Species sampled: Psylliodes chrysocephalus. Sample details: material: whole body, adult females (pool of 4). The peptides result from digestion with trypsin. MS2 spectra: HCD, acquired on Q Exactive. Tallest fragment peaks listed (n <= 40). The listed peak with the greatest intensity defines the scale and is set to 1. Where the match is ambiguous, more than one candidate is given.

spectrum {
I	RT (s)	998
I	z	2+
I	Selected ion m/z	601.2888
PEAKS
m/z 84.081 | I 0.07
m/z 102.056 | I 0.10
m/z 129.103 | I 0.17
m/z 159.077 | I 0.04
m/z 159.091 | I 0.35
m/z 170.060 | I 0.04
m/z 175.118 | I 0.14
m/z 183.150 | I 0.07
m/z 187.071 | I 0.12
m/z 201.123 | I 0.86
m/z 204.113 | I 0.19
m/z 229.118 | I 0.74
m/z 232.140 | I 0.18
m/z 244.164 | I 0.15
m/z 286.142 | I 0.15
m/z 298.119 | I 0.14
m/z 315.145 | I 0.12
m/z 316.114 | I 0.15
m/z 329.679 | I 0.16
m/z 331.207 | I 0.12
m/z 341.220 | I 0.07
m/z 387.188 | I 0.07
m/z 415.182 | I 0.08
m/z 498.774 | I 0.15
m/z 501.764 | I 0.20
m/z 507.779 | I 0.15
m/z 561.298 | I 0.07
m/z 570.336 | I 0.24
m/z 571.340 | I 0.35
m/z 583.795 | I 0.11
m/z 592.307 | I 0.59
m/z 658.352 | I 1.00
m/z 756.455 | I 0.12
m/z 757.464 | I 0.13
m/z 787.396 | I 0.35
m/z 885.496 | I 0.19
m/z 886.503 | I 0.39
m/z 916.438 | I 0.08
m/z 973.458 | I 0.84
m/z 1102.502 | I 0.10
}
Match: VEGEEPTEVGR (99%)
Formula: C49H80N14O21 | Precursor error: +0.7 ppm | Cleavages seen: 9 of 10 | Organism: Psylliodes chrysocephalus | Stretches of unproven order: T7-E8
What each peak is: 102.056 [E immonium], 159.077 [int. EG-CO], 175.118 [y1], 187.071 [int. EG], 201.123 [a2], 229.118 [b2], 232.140 [y2], 286.142 [b3], 316.114 [int. EGE], 329.679 [y6^2], 331.207 [y3], 387.188 [a4], 415.182 [b4], 561.298 [y5], 658.352 [y6], 787.396 [y7], 916.438 [y8], 973.458 [y9], 1102.502 [y10]